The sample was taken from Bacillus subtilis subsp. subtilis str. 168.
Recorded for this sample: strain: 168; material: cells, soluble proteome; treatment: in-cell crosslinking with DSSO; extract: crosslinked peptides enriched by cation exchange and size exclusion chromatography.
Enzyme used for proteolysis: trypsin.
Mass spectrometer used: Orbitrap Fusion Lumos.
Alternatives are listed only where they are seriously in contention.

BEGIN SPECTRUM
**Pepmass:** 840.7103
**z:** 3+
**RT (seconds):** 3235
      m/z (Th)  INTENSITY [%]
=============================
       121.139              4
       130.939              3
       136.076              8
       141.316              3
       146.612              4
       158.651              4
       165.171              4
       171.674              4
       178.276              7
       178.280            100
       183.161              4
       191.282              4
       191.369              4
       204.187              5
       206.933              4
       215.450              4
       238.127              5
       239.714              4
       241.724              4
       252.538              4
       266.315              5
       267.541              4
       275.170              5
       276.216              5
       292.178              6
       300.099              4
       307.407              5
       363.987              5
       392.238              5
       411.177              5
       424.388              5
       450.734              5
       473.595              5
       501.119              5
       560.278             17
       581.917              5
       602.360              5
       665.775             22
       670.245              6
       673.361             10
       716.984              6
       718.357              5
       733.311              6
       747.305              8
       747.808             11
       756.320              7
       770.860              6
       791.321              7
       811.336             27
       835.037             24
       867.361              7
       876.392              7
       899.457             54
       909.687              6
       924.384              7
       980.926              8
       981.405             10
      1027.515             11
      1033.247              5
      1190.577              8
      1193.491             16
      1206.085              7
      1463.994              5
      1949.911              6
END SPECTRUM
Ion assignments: [(136.076, "immonium Y"), (560.278, "y5"), (665.775, "b11^2+"), (673.361, "y6"), (716.984, "y18^3+"), (747.305, "b12^2+"), (747.808, "b12^2+ isotope"), (811.336, "b13^2+"), (835.037, "prec-NH3^3+"), (867.361, "b7"), (899.457, "y8"), (924.384, "b15^2+"), (980.926, "b16^2+"), (981.405, "b8"), (1027.515, "y9"), (1190.577, "y10"), (1193.491, "b10")]
Assignment: (-17.03)-QFLDEHNNPDHYQPELPSSNR
Chance of being right: 0.90
Modifications: cyclisation to pyroglutamate on the N-terminus
Elemental formula: C109H154N32O38
Theoretical neutral mass: 2519.1102 Da
Precursor error: -0.4 ppm
Share of listed intensity explained: 44%
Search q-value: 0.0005